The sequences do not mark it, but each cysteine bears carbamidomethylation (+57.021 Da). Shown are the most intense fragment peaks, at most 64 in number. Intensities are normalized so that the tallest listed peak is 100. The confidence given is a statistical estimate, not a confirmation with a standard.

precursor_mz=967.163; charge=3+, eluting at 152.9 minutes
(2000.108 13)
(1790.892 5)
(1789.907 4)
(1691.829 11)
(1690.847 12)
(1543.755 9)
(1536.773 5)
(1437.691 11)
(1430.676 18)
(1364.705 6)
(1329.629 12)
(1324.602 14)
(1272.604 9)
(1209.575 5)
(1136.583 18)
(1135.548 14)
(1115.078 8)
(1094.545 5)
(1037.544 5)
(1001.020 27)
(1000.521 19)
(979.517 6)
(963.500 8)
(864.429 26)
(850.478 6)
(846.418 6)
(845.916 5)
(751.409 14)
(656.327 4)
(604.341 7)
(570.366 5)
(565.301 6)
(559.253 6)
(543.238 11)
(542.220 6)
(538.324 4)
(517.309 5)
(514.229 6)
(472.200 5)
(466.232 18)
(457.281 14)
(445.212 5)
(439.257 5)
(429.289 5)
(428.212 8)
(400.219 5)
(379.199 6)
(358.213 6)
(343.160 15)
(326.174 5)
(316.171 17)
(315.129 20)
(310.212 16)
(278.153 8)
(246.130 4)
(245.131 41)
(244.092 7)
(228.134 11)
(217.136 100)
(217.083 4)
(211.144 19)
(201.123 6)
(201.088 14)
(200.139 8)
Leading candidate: MIAENIDIPIVFITGHGDVPMAVSTMK (firm)
Mods: none
Calculated mass: 2898.4693 Da
Bonds covered: 18 of 26
Protein: Two component transcriptional regulator, LuxR family (Rmet_1194, Q1LP46)
Protein's organism: Cupriavidus metallidurans
Neutral mass: 2898.467 Da
Residues the ladder does not order: M1-I2, I6-I8, P9-I10, G17-D18, P20-A22, M26-K27
Fragment assignments: internal-NI-CO (200.139), internal-AE (201.088), internal-IP (211.144), a2 (217.136), internal-NI (228.134), internal-EN (244.092), b2 (245.131), y2 (278.153), internal-PIV (310.212), internal-AEN (315.129), b3 (316.171), internal-DIP (326.174), internal-NID (343.160), y3 (379.199), internal-IAEN (428.212), internal-IDIP (439.257), b4 (445.212), internal-PIVF (457.281), y4 (466.232), internal-ENID (472.200), b5 (559.253), y5 (565.301), internal-PIVFI (570.366), y16 2+ (845.916), y8-H2O (846.418), y8 (864.429), y9 (963.500), y19 2+ (1000.521), y19 2+ isotope (1001.020), y11 (1135.548), y12 (1272.604), y13 (1329.629), y14 (1430.676), y15 (1543.755), y16 (1690.847), y17 (1789.907)

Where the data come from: The sample comes from Cupriavidus metallidurans CH34. Recorded for this sample: medium: Tris-buffered mineral salt medium with sodium gluconate. The protease used was trypsin. Instrument used: Orbitrap Exploris 480. Fragmentation used: HCD.